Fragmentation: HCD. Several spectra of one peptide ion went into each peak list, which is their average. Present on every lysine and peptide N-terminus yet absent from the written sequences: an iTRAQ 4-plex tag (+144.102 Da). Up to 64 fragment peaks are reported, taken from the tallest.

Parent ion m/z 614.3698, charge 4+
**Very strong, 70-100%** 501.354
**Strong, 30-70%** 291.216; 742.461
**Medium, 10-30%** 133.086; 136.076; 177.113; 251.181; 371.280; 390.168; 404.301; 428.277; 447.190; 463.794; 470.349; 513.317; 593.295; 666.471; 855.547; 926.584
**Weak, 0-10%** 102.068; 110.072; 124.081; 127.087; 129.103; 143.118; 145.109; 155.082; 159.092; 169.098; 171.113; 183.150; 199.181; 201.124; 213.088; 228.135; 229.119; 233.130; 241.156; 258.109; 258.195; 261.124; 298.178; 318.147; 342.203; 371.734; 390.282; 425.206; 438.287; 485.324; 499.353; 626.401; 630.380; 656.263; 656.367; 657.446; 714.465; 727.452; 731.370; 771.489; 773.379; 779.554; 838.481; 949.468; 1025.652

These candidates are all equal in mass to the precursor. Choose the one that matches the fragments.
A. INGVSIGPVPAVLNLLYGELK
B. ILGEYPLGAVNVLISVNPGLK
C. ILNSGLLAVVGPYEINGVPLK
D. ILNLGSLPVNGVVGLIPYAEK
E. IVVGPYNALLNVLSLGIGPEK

C fits best. b and y ions with a match: 3 for A, 5 for B, 13 for C, 6 for D and 2 for E.

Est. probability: 99%
Assigned peaks: 127.087 -> internal-GP-CO, 136.076 -> imm Y, 143.118 -> internal-GL-CO, 145.109 -> whole tag, 155.082 -> internal-GP, 171.113 -> internal-GL, 228.135 -> internal-LN, 233.130 -> internal-PY-CO, 251.181 -> y3++, 258.195 -> b1, 261.124 -> internal-PY, 291.216 -> y1, 318.147 -> internal-GPY, 371.280 -> b2, 390.168 -> internal-PYE, 404.301 -> y2, 447.190 -> internal-GPYE, 485.324 -> b3, 501.354 -> y3, 657.446 -> y5, 714.465 -> a6, 742.461 -> b6, 771.489 -> y6, 855.547 -> b7, 926.584 -> b8, 1025.652 -> b9